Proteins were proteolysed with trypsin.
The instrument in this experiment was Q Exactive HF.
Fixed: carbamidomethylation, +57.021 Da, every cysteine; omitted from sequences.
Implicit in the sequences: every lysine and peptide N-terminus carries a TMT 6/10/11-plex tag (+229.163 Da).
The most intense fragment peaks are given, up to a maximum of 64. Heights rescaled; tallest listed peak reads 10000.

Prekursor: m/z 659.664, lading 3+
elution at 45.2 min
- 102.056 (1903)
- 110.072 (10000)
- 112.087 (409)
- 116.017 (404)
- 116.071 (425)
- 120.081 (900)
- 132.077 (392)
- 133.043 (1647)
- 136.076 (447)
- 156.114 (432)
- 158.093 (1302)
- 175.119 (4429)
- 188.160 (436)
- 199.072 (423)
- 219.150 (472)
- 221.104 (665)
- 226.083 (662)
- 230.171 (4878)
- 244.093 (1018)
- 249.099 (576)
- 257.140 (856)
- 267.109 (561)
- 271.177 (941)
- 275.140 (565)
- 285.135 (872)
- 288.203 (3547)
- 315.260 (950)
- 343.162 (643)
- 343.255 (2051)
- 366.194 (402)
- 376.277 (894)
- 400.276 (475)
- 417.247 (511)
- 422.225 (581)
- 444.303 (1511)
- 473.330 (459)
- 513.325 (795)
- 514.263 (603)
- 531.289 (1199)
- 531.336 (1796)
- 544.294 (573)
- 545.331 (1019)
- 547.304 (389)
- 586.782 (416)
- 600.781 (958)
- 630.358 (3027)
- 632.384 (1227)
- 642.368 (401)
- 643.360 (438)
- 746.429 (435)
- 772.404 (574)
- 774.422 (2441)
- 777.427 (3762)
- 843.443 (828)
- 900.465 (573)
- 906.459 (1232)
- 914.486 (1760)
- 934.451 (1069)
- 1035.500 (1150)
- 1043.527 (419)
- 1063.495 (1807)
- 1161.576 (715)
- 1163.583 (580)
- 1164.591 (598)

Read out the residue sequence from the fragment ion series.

With a charge of 3+, the precursor at m/z 659.664 amounts to 1975.970 Da as a neutral molecule.

Take water plus a proton (19.018) as the start and read the y series from the C-terminus:
y1 175.119: +156.101 = R
y2 288.203: +113.084 = L/I
y3 417.247: +129.044 = E
y4 531.289: +114.042 = N
y5 630.358: +99.069 = V
y6 777.427: +147.069 = F
y7 914.486: +137.059 = H
y8 1043.527: +129.041 = E
Remaining mass between the last y ion and MH+: 933.45 = a stretch of undetermined residues

b fragments, read from the N-terminus, starting with one proton (1.007):
b1 343.255: +342.248 = L/I with the terminal +229.16
b2 444.303: +101.048 = T
b3 531.336: +87.033 = S
b5 774.422: +243.086 = a gap that could be D + Q, or E + N, or G + W
b6 934.451: +160.029 = C(+57.02)
b7 1063.495: +129.044 = E

So far the sequence reads LTS[gap 243.086]CEHFVNELR, with masses in place of the unread parts. Leu and Ile weigh the same, so both are written L.

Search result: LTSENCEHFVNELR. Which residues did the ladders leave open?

EN accounts for the 243.086 gap (calc. 243.086).
Total: 1975.962 Da calculated, 1975.970 Da from the precursor.

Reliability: secure
Interpreted peaks: 110.072: Imm-H, 230.171: cleaved tag, 175.119: y1, 777.427: y6, 288.203: y2, 630.358: y5, 774.422: b5, 343.255: b1, 102.056: Imm-E, 1063.495: b7, 531.336: b3, 914.486: y7, 133.043: Imm-C(cam), 444.303: b2, 158.093: y1-NH3, 906.459: a6, 531.289: y4, 1035.500: a7, 934.451: b6, 244.093: int. EN, 600.781: b8 2+, 315.260: a1, 271.177: y2-NH3, 120.081: Imm-F, 285.135: int. HF, 257.140: y4-H2O 2+, 513.325: b3-H2O, 226.083: int. EN-H2O, 343.162: int. VNE, 514.263: y4-NH3, 249.099: int. EH-H2O, 267.109: int. EH, 417.247: y3, 746.429: a5, 1043.527: y8, 112.087: Imm-R-NH3, 642.368: b4-H2O